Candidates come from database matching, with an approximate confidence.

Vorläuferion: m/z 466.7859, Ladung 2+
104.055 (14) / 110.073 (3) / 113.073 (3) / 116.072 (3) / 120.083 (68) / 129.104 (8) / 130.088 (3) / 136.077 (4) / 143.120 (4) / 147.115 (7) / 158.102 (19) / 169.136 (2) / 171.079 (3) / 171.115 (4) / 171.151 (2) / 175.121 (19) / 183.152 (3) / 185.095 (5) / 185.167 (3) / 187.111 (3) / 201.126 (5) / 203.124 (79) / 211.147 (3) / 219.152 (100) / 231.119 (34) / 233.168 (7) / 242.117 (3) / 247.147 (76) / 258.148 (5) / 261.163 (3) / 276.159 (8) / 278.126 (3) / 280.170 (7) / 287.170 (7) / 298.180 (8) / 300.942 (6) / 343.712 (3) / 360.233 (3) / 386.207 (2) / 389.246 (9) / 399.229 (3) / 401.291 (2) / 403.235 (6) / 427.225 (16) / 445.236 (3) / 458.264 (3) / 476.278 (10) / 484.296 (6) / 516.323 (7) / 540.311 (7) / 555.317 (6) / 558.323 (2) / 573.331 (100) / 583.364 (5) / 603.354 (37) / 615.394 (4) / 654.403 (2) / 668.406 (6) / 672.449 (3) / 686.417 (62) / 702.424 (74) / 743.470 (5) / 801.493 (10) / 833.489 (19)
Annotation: immonium F at 120.083, y1-H2O at 129.104, y1-NH3 at 130.088, y1 at 147.115, internal LP-CO at 183.152, internal PS at 185.095, internal SL at 201.126, internal LP at 211.147, a2 at 219.152, internal FL-CO at 233.168, b2 at 247.147, y2-H2O at 258.148, internal FL at 261.163, y2 at 276.159, internal LPS-H2O at 280.170, y5^2 at 287.170, internal LPS at 298.180, y6^2 at 343.712, b3 at 360.233, y3 at 389.246, internal PSLE at 427.225, y4-H2O at 458.264, y4 at 476.278, y5-H2O at 555.317, y5 at 573.331, y6-H2O at 668.406, y6 at 686.417, y7 at 833.489
Best hit: VFLPSLEK, probability 90%
Modified residues: none | Elemental formula: C45H73N9O12 | Mass error: +20.8 ppm | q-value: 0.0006 | Measured neutral mass: 931.557 Da | Residues whose order the peaks leave open: none
Another precursor seems to contribute: MVVSLLDR, 2+, precursor 466.77. Ions: y1 at 175.121, b2 at 231.119, y3 at 403.235, y4 at 516.323, y5 at 603.354, y6 at 702.424, y7 at 801.493

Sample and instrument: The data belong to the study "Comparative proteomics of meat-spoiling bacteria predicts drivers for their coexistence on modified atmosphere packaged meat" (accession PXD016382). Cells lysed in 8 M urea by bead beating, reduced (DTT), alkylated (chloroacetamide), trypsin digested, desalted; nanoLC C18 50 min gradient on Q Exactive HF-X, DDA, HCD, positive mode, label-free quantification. The sample: material: bacterial cells; medium: meat simulation medium; time: exponential growth phase. Cleaved with trypsin. Peptides were fragmented with HCD and the spectra were recorded on Q Exactive HF-X.